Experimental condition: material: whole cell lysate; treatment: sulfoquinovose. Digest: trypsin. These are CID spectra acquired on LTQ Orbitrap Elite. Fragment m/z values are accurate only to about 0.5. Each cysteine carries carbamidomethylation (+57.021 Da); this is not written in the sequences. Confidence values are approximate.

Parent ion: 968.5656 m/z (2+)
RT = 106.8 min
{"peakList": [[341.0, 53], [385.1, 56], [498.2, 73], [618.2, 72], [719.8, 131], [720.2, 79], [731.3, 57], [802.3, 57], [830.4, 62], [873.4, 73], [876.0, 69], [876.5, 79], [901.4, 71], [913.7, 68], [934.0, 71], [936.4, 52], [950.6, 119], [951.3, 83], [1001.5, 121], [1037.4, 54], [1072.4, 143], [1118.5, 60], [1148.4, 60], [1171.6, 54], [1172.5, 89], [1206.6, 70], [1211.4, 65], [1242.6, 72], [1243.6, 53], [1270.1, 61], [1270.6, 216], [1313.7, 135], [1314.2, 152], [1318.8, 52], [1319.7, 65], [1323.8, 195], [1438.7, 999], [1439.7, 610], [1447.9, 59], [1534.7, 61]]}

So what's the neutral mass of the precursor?
1935.117 Da [(m/z − 1.00728) × 2].

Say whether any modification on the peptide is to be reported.
None to report.

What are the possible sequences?
LISAIPVAVAQAAIESGVAR (very strong)

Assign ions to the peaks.
498.2: b5+
618.2: y6+
719.8: y15++
731.3: y7+
802.3: y8+
873.4: y9+
1001.5: y10+
1072.4: y11+
1171.6: y12+
1242.6: y13+
1243.6: y13+ 13C
1318.8: b14+
1323.8: y14-H2O+
1438.7: y15+
1439.7: y15+ 13C
1447.9: b15+

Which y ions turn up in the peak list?
y6, y7, y8, y9, y10, y11, y12, y13 and y15.

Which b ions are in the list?
b5, b14 and b15.

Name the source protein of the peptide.
NADP-dependent malic enzyme (A4A59_000180, A0ACD5F502, Rhizobium leguminosarum), residues 397 to 416; number of other genes with the same peptide: 17.

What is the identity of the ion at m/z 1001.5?
For m/z 1001.5, the assignment is y10+: the last 10 residues (QAAIESGVAR), charge 1+.